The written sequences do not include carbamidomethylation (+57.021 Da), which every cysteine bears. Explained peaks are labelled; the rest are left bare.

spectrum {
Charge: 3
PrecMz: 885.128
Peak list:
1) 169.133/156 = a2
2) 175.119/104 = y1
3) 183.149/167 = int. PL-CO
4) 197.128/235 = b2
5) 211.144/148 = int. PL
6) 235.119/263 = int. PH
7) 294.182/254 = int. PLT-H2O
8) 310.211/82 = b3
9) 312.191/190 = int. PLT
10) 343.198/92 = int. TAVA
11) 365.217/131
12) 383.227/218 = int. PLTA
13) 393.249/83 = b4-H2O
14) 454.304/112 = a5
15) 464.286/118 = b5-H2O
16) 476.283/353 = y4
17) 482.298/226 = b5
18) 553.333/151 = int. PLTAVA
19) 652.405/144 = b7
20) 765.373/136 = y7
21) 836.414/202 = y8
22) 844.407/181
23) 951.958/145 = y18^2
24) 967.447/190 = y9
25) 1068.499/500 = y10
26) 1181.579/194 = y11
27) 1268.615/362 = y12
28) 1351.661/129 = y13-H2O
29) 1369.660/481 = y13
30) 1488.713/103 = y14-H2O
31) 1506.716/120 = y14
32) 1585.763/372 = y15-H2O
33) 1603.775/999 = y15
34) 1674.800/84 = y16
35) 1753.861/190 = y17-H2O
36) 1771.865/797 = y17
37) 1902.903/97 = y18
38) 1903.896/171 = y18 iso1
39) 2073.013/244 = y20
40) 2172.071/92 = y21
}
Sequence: VPLTAVAVMPAPHTSITMASSDSTLR - 99%
Calculated monoisotopic mass: 2652.3615 Da
Bonds covered: 19 of 25
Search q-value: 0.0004
Source protein: WD repeat-containing protein 81 (Wdr81, A0A9J7GD94)
Protein positions: 1744-1769
Species: Cricetulus griseus
Order taken from the database: V1-P2, T4-A5, S20-D22, S23-L25

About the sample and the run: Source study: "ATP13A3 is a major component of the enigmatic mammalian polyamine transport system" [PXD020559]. The sample was prepared from Cricetulus griseus. Sample conditions: strain: CHO cells; material: cells; extract: membrane fraction. For digestion, trypsin was used. Data acquired on Q Exactive HF. These are deconvoluted peaks, so an ion of higher charge, the precursor included, can appear at its 1+ m/z.